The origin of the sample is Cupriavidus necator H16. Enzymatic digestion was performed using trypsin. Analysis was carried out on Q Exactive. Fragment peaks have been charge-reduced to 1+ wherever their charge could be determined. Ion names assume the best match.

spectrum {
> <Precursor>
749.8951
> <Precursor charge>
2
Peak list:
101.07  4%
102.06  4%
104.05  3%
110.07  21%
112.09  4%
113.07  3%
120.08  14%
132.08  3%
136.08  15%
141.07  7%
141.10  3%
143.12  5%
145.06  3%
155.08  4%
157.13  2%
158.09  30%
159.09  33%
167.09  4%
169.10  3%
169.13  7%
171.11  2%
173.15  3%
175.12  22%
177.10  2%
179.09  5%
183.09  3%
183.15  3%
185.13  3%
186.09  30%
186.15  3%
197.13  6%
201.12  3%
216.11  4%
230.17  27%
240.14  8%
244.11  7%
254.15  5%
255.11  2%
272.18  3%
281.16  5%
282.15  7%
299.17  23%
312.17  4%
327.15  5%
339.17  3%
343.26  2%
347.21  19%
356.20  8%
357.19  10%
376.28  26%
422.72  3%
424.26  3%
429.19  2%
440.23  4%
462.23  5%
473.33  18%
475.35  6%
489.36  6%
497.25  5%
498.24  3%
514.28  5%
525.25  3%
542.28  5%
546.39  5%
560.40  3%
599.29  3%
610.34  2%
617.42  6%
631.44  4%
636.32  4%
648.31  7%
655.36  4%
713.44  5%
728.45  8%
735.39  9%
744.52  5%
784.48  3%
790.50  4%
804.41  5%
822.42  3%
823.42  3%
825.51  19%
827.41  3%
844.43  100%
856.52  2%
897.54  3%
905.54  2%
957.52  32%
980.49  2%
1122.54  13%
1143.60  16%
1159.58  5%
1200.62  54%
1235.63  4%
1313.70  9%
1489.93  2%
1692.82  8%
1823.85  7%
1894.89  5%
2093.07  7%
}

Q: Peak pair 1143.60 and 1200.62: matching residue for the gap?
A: The gap amounts to 57.02; the matching residue is glycine (G) at residue mass 57.02.

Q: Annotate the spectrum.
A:
844.43,y7+
1200.62,y10+
159.09,immonium W
957.52,y8+
186.09,b2+
158.09,a2+
299.17,b3+
175.12,y1+
347.21,y3+
1143.60,y9+
357.19,LGW internal
1313.70,y11+
735.39,b7-NH3+
356.20,b4+
169.13,PV-CO internal
648.31,y5+
244.11,GW internal
282.15,b3-NH3+
197.13,PV internal
542.28,b5+
281.16,b3-H2O+
514.28,a5+
462.23,y4+
143.12,LG-CO internal
216.11,GW-CO internal
1235.63,b11-H2O+
655.36,b6+
112.09,immonium R-NH3
339.17,b4-NH3+
599.29,PVWDT internal
498.24,PVWD internal
827.41,y7-NH3+
525.25,b5-NH3+
422.72,y7++
185.13,AL internal
171.11,LG internal
157.13,AL-CO internal

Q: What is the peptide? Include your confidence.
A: {"NALGWLPVWDTAR": 0.99}

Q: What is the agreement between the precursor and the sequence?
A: A theoretical m/z of 749.8937 puts the error at +1.9 ppm.

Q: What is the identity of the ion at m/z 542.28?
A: For m/z 542.28, the assignment is b5+: the first 5 residues (NALGW), charge 1+.